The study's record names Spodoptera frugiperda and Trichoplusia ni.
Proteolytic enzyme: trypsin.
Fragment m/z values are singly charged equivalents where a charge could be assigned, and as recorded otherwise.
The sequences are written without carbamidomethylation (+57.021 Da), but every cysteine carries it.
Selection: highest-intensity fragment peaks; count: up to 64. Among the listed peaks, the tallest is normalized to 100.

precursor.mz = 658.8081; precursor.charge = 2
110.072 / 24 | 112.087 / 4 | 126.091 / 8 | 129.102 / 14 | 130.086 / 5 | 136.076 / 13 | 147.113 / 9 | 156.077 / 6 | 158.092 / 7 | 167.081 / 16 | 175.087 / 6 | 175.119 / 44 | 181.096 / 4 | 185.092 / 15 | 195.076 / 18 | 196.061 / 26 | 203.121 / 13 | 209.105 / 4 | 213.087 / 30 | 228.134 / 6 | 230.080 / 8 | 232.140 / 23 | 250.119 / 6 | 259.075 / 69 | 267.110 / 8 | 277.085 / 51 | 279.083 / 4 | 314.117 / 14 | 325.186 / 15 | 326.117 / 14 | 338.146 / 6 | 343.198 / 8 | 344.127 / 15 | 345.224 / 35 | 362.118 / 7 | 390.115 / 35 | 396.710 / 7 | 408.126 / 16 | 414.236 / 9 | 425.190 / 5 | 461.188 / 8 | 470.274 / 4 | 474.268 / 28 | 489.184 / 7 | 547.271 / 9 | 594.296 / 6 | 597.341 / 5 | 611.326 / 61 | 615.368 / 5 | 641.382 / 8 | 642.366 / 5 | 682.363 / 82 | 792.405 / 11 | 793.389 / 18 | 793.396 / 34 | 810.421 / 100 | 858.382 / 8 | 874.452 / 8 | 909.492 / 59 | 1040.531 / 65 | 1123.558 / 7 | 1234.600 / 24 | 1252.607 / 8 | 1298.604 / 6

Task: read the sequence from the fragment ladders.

Precursor m/z 658.8081 at 2+ works out to 1315.602 Da neutral mass.

In the y series, reading runs from the C-terminus and begins at water plus a proton (19.018):
y1 175.119: +156.101 = R
y2 232.140: +57.021 = G
y3 345.224: +113.084 = L/I
y4 474.268: +129.044 = E
y5 611.326: +137.058 = H
y6 682.363: +71.037 = A
y7 810.421: +128.058 = Q
y8 909.492: +99.071 = V
y9 1040.531: +131.039 = M
Subtract the last y ion from the whole peptide (MH+): 276.08 = a mass that would fit E + M(+15.99)

b series, N-terminal residue first, counted from a proton (1.007):
b2 277.085: +276.078 = a mass that would fit E + M(+15.99)
b3 408.126: +131.041 = M

From these steps alone: (276.078 Da)MVQAHELGR. Mass does not tell L from I, so L stands for either.

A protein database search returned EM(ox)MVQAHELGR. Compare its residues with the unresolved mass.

EM(ox) accounts for the 276.078 gap (calc. 276.078).
Its calculated mass is 1315.601 Da, and the precursor gives 1315.602.

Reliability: confident, 99%
Peaks accounted for: 175.119 y1; 232.140 y2; 345.224 y3; 474.268 y4; 611.326 y5; 682.363 y6; 810.421 y7; 909.492 y8; 1040.531 y9; 277.085 b2; 408.126 b3; 158.092 y1-NH3; 792.405 y7-H2O; 793.396 y7-NH3; 396.710 y7-H2O²⁺; 213.087 b2-CH4SO; 259.075 b2-H2O; 344.127 b3-CH4SO; 390.115 b3-H2O; 489.184 b4-H2O; 209.105 internal AH; 228.134 internal VQ; 267.110 internal HE; 279.083 internal M(ox)M; 338.146 internal AHE; 110.072 imm(H); 112.087 imm(R-NH3)